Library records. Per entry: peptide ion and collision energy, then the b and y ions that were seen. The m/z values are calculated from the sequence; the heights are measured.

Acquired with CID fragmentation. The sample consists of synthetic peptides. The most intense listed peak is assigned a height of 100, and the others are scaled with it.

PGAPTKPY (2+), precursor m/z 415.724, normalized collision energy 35
155.081 38 b2
182.081 3 y1
226.119 57 b3
279.134 70 y2
303.168 8 y5 2+
323.171 3 b4
325.187 14 b7 2+
338.687 6 y6 2+
407.229 14 y3
424.219 4 b5
508.277 4 y4
552.314 36 b6
605.329 100 y5
676.366 23 y6
733.388 28 y7

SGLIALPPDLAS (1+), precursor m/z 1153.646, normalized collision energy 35
502.251 1 y5
555.350 3 b6
599.304 100 y6
712.388 13 y7
783.425 3 y8
864.483 2 b9
977.567 13 b10
1048.604 23 b11